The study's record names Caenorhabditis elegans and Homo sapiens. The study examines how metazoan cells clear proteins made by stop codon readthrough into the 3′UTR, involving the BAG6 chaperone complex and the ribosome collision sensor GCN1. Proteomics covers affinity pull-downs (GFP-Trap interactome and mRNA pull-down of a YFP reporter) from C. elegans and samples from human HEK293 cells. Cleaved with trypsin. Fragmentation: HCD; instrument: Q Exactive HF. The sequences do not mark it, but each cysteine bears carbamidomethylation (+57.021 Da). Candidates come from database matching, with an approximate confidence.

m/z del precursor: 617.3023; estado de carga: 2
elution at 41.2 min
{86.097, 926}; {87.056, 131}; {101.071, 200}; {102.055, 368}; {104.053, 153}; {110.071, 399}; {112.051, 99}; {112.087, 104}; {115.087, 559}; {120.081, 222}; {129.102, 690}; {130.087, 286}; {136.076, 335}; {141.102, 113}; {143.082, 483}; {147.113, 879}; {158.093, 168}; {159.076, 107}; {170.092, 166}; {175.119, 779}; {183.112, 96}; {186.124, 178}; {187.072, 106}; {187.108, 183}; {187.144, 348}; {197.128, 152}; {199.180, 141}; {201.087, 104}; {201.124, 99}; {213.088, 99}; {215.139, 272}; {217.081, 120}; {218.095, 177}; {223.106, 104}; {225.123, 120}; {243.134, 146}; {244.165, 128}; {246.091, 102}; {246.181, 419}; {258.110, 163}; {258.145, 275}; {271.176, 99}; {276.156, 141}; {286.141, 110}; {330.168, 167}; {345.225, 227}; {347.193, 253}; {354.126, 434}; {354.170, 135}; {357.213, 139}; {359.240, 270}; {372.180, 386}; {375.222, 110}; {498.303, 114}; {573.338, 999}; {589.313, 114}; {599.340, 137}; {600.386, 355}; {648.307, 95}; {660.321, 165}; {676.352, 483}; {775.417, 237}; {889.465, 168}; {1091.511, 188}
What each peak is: 86.10 is L/I immonium; 87.06 is N immonium; 102.06 is E immonium; 115.09 is a2; 129.10 is y1-H2O; 130.09 is y1-NH3; 143.08 is b2; 147.11 is y1; 258.11 is b3; 258.15 is y2-H2O; 276.16 is y2; 330.17 is y3-NH3; 347.19 is y3; 589.31 is y5; 676.35 is y6; 775.42 is y7; 889.47 is y8
Candidates, best first:
- AADSNVSEIAEK - 0.99
Chemical formula: C50H84N14O22; Error: +1.3 ppm; Bond coverage: 9 of 11; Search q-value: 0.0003; Source protein: 4Fe-4S ferredoxin-type domain-containing protein (cid-1, Q09409)